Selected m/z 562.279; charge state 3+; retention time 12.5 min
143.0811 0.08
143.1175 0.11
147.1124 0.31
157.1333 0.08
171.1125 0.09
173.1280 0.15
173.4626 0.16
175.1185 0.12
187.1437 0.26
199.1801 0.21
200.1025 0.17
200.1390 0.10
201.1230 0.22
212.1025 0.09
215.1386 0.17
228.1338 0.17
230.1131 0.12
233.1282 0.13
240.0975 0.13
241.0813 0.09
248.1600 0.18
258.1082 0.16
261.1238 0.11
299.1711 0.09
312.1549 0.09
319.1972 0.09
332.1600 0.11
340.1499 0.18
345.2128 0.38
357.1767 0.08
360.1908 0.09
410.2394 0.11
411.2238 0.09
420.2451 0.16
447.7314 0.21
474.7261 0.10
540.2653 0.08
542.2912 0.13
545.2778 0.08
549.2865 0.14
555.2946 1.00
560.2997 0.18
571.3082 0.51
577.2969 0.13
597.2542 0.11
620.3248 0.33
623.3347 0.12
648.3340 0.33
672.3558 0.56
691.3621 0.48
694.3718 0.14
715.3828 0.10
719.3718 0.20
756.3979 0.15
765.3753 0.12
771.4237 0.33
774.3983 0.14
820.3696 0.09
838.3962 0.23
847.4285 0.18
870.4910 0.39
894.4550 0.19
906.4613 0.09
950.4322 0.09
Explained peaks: y1 147.11; y2 248.16; b3-H2O 299.17; y3 319.20; int(PYA) 332.16; b7^2 360.19; y4 420.25; y9-H2O^2 474.73; y5 549.29; b5 577.30; y6 620.32; b6 648.33; y7 691.36; b7 719.37; y8-CH4SO 774.40; y8 838.40; b8 847.43
Hits:
- KSTPYAAQM(ox)AAETATK (0.99)
PTMs: oxidation on M9 | Calculated monoisotopic mass: 1683.8138 Da | Explained intensity: 28% | Bond coverage: 11 of 15 | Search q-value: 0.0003 | Measured neutral mass: 1683.815 Da | Residues whose order the peaks leave open: K1-Y5

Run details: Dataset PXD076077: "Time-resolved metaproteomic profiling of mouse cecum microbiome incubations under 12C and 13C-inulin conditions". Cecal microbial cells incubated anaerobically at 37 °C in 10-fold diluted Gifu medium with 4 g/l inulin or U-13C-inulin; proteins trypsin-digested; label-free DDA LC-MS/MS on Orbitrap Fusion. The proteins had been digested by trypsin. Measured on Orbitrap Fusion (HCD).